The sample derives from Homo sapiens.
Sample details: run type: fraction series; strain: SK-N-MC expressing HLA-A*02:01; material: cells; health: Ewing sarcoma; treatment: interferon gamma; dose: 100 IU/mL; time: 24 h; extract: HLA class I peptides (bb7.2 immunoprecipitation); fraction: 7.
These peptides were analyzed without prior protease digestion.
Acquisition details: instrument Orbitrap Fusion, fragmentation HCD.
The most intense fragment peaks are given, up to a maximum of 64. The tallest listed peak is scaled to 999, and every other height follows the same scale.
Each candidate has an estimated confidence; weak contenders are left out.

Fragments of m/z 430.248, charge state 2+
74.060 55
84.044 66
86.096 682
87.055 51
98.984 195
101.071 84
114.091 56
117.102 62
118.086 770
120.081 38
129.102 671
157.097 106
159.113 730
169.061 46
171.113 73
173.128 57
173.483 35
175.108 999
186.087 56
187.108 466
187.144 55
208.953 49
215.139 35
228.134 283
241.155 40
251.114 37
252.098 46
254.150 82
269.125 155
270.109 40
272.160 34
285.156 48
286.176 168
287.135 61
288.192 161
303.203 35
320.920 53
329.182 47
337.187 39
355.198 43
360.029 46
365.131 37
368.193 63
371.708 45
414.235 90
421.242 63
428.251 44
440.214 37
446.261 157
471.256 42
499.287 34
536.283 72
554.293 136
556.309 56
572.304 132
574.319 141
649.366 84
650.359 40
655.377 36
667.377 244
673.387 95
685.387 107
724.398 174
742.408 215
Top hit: SVVQGTLGV (confidence 0.99)
Formula: C37H66N10O13 | Monoisotopic mass: 858.4811 Da | Backbone bonds with an ion: 7 of 8 | Source protein: YEATS domain-containing protein 2 (YEATS2, Q9ULM3) | Residues: 880-888 | Species: Homo sapiens | Order not shown by the fragments: S1-V2
Identified fragments: 118.086 y1 | 175.108 y2 | 288.192 y3 | 446.261 y5 | 574.319 y6 | 673.387 y7 | 187.108 b2 | 286.176 b3 | 414.235 b4 | 471.256 b5 | 572.304 b6 | 685.387 b7 | 742.408 b8 | 157.097 y2-H2O | 428.251 y5-H2O | 556.309 y6-H2O | 655.377 y7-H2O | 554.293 b6-H2O | 667.377 b7-H2O | 724.398 b8-H2O | 159.113 a2 | 421.242 precursor-H2O++ | 171.113 internal LG | 186.087 internal QG | 187.144 internal TL-CO | 215.139 internal TL | 228.134 internal VQ | 254.150 internal GTL-H2O | 269.125 internal QGT-H2O | 272.160 internal GTL | 285.156 internal VQG | 287.135 internal QGT | 329.182 internal GTLG | 74.060 immonium T | 84.044 immonium Q-NH3 | 86.096 immonium L/I | 101.071 immonium Q